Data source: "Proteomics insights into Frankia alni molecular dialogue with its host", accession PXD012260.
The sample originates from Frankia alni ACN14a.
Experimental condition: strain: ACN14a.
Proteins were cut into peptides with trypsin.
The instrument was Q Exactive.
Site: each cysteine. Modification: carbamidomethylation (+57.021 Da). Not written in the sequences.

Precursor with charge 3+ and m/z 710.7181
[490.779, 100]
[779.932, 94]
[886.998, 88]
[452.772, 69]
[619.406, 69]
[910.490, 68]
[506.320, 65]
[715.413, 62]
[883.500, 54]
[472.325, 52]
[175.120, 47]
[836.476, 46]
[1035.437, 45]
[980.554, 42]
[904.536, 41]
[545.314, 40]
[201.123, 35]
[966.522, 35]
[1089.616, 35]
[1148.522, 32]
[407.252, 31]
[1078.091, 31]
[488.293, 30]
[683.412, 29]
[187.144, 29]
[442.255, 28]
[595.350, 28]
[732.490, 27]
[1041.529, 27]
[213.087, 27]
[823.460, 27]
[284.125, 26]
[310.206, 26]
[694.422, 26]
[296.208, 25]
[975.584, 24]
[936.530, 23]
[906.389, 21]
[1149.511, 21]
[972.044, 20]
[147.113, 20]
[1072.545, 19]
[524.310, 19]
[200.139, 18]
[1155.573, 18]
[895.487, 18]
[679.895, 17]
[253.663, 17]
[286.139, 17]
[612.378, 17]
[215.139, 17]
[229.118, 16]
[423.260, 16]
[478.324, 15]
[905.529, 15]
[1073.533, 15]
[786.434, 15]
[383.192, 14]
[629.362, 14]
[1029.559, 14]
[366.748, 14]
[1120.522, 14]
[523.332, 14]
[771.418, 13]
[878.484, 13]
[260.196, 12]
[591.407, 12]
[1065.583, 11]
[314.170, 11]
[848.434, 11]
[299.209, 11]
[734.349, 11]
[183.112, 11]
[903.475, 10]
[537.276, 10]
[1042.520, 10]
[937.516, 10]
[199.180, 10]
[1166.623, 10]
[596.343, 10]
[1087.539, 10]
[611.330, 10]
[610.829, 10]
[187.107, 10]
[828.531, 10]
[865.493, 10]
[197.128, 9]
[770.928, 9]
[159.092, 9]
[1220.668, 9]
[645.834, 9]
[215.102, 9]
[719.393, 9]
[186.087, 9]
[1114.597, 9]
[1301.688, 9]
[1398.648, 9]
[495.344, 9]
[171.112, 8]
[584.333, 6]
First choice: RLHVIIGDANMSEVATYLK
Chance of being right: 99%
Modifications: none; Formula: C94H156N26O28S; Organism: Frankia alni; Observed mass: 2129.132 Da
Annotation:
147.113,y1
253.663,b4^2+
260.196,y2
286.139,int. IGD
310.206,b5^2+
366.748,b6^2+
407.252,b3
423.260,y3
452.772,b8^2+
478.324,a4
488.293,b9^2+
506.320,b4
524.310,y4
545.314,b10^2+
591.407,a5
595.350,y5
610.829,b11^2+
611.330,b11^2+ M+1
619.406,b5
645.834,b12-NH3^2+
694.422,y6
732.490,b6
823.460,y7
904.536,b8
910.490,y8
975.584,b9
1041.529,y9
1089.616,b10
1155.573,y10
1220.668,b11
1398.648,y13